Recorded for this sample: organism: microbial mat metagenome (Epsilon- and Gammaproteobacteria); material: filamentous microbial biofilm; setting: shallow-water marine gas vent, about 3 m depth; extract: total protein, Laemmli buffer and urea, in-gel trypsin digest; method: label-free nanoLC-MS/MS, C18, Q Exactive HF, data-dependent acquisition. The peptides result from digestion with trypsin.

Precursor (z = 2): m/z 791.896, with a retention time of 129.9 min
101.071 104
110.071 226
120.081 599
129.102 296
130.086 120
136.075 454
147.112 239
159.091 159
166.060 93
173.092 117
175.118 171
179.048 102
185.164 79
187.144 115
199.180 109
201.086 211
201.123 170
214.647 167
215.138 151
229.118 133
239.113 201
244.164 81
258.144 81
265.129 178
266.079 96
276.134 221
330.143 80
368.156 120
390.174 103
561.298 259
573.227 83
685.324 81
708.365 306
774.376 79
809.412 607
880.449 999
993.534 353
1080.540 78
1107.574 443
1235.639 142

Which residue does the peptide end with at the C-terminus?
Arginine (R)

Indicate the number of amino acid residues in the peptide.
Peptide length = 14 residues.

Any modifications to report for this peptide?
No modifications to list.

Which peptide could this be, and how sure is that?
EAFQNLATFSGIER (almost certain)

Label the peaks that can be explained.
| m/z | ion |
|---|---|
| 880.449 | y8 |
| 809.412 | y7 |
| 120.081 | immonium F |
| 1107.574 | y10 |
| 993.534 | y9 |
| 708.365 | y6 |
| 561.298 | y5 |
| 276.134 | int FQ |
| 201.086 | b2 |
| 175.118 | y1 |
| 1235.639 | y11 |
| 173.092 | a2 |
| 101.071 | immonium Q |
| 390.174 | int FQN |
| 573.227 | b5-17 |
| 258.144 | int SGI |
| 685.324 | b6-18 |
| 330.143 | b3-18 |
| 774.376 | b7 |

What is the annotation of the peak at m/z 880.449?
At m/z 880.449: y8, corresponding to the last 8 residues (ATFSGIER), charge 1+.

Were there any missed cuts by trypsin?
Zero missed sites.